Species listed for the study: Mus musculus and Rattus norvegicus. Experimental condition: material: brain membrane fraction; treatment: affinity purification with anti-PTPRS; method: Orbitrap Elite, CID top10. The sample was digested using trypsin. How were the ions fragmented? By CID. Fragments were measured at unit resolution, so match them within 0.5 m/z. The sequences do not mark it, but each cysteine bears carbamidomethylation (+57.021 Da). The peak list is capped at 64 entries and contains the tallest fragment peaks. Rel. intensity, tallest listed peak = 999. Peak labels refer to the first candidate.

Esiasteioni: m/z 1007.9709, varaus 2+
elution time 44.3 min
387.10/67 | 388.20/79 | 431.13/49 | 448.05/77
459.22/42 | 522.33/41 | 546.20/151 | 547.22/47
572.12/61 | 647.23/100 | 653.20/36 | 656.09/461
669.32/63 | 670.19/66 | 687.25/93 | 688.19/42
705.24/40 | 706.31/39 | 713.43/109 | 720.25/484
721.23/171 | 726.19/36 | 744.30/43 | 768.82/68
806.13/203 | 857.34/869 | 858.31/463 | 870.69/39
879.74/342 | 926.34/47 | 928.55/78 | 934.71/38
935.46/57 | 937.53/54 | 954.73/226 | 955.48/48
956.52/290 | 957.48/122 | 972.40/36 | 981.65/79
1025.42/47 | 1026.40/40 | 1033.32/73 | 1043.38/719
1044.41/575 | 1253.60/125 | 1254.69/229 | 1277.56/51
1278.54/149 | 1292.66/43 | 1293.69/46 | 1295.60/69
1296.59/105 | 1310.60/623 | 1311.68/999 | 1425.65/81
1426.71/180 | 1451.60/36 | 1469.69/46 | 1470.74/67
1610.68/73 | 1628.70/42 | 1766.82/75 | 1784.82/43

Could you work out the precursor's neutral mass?
The calculation (m/z − 1.00728) × 2 returns 2013.927 Da.

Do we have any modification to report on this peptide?
The answer is no.

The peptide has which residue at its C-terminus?
R = arginine.

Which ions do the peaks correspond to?
388.20	y4
459.22	y5 +A
546.20	y6 +S
706.31	y7 +C
1043.38	y10 +TVH
522.33	y10^2+
1253.60	y12 +PI
1310.60	y13 +G
656.09	y13^2+
1425.65	y14 +D
713.43	y14^2+
806.13	y16^2+ +GQ
879.74	y17^2+ +F
705.24	b6
972.40	b9 +GPI
1469.69	b13
1025.42	y10-18
1293.69	y13-17
387.10	b3-18
572.12	b5-18
687.25	b6-18
744.30	b7-18
1451.60	b13-18
1766.82	b17-17
547.22	y6 iso1
1044.41	y10 iso1

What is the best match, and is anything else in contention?
EQFGQDGPITVHCSAGVGR
Confidence in the match: firm, 99%

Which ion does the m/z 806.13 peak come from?
Identity of m/z 806.13: y16^2+ - the last 16 residues (GQDGPITVHCSAGVGR), charge 2+.